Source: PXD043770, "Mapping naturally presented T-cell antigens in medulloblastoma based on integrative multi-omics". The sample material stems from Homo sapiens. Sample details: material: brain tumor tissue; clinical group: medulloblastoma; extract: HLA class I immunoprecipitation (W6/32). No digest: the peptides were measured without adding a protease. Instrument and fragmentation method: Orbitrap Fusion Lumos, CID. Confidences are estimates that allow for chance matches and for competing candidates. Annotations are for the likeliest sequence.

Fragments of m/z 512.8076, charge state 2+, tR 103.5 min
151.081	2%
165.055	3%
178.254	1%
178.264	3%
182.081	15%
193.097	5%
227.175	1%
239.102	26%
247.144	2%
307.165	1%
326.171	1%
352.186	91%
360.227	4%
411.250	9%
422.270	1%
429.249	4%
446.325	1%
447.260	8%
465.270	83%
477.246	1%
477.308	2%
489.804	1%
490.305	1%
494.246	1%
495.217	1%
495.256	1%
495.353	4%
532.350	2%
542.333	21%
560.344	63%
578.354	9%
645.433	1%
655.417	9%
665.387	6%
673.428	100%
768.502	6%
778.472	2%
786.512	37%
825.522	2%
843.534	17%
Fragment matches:
  182.081 y1
  227.175 int. LI
  239.102 y2
  247.144 b2
  352.186 y3
  360.227 b3
  429.249 b4-H2O
  447.260 b4
  465.270 y4
  532.350 a5
  542.333 b5-H2O
  560.344 b5
  578.354 y5
  645.433 a6
  655.417 b6-H2O
  665.387 y6
  673.428 b6
  768.502 b7-H2O
  778.472 y7
  786.512 b7
  825.522 b8-H2O
  843.534 b8
Call: FVLSLILGY
Estimated confidence: 99%
Formula: C52H81N9O12
Calculated monoisotopic mass: 1023.6005 Da
Mass error: +0.2 ppm
Explained intensity: 92%
Bond coverage: 7 of 8
Protein match: Sodium/potassium-transporting ATPase subunit alpha-2 (ATP1A2, P50993)
Protein positions: 305-313
Organism: Homo sapiens
Observed mass: 1023.601 Da
Residues whose order the peaks leave open: F1-V2